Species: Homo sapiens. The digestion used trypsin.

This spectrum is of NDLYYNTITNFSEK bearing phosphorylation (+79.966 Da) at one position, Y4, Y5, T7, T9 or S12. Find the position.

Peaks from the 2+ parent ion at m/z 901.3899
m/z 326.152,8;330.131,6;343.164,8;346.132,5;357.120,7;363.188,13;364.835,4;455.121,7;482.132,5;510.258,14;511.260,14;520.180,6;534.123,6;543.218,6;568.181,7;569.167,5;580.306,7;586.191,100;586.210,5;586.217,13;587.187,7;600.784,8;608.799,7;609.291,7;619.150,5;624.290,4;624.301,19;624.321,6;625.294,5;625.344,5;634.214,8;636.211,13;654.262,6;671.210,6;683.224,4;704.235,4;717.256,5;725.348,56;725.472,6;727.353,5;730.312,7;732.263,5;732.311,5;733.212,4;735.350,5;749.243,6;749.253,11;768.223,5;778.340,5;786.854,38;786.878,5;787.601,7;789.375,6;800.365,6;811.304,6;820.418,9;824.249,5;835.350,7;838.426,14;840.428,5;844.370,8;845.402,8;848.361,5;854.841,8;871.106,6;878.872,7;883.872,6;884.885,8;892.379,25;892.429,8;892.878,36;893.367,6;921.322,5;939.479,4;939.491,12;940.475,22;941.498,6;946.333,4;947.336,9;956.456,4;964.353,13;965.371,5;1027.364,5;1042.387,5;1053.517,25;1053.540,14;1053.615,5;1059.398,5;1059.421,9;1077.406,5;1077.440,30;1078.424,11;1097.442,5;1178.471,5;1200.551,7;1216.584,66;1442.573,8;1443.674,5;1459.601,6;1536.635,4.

The assignment to Y4 agrees with b4 at 586.191, y10(2+) at 608.799 and y10 at 1216.584, while the assignment to Y5 does not. ion(s): b4 at 586.191, y9 at 1053.517 and y10 at 1216.584 | fits: Y4 | does not fit: T7. Fits Y4, not T9: b4 at 586.191, y6 at 725.348 and y10 at 1216.584. The modified site is Y4, giving NDLY(ph)YNTITNFSEK.

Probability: 99%
Labelled peaks: y3 at 363.188 | y4 at 510.258 | y5 at 624.301 | y6 at 725.348 | y7 at 838.426 | y8 at 939.479 | y9 at 1053.517 | y10 at 1216.584 | y10(2+) at 608.799 | y11 at 1459.601 | y11(2+) at 730.312 | y12(2+) at 786.854 | y13(2+) at 844.370 | b3 at 343.164 | b4 at 586.191 | b5 at 749.253 | b7 at 964.353 | b8 at 1077.440 | b9 at 1178.471 | y7-H2O at 820.418 | y11-NH3 at 1442.573 | y12-NH3(2+) at 778.340 | y13-H2O(2+) at 835.350 | b4-H2O at 568.181 | b4-NH3 at 569.167 | b7-H2O at 946.333 | b7-NH3 at 947.336 | b8-H2O at 1059.421 | p-H2O(2+) at 892.379 | p-NH3(2+) at 892.878 | int LY(ph) at 357.120